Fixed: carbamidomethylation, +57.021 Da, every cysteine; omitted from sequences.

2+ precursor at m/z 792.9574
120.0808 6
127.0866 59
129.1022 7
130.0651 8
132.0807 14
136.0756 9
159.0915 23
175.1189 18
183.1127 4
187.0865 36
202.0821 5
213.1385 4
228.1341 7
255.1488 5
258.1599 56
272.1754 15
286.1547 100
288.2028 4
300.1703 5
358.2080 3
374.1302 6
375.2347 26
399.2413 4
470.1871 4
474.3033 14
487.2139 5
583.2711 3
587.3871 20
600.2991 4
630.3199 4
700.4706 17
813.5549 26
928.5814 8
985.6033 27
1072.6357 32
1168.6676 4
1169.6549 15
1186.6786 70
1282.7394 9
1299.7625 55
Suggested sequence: VWINSGDIILVSLR
Assignment confidence: 0.99
Elemental formula: C73H121N19O20; Monoisotopic mass: 1583.9035 Da; Precursor mass error: -2.1 ppm; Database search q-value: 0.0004; Order not shown by the fragments: V1-W2
Peaks accounted for: 159.0915 [imm(W)]; 175.1189 [y1]; 202.0821 [int NS]; 228.1341 [int IN]; 258.1599 [a2]; 272.1754 [int WI-CO]; 286.1547 [b2]; 288.2028 [y2]; 300.1703 [int WI]; 358.2080 [y3-NH3]; 374.1302 [int NSGD]; 375.2347 [y3]; 399.2413 [b3]; 474.3033 [y4]; 587.3871 [y5]; 700.4706 [y6]; 813.5549 [y7]; 928.5814 [y8]; 985.6033 [y9]; 1072.6357 [y10]; 1168.6676 [y11-H2O]; 1169.6549 [y11-NH3]; 1186.6786 [y11]; 1282.7394 [y12-NH3]; 1299.7625 [y12]

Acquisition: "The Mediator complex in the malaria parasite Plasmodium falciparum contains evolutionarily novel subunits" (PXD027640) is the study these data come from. The analysed material came from Plasmodium falciparum 3D7. Sample conditions: strain: 3D7; genotype: PfMed31 HA-tagged; treatment: bait: PfMed31-HA. Protease for the digest: trypsin. What were the spectra measured on? Q Exactive.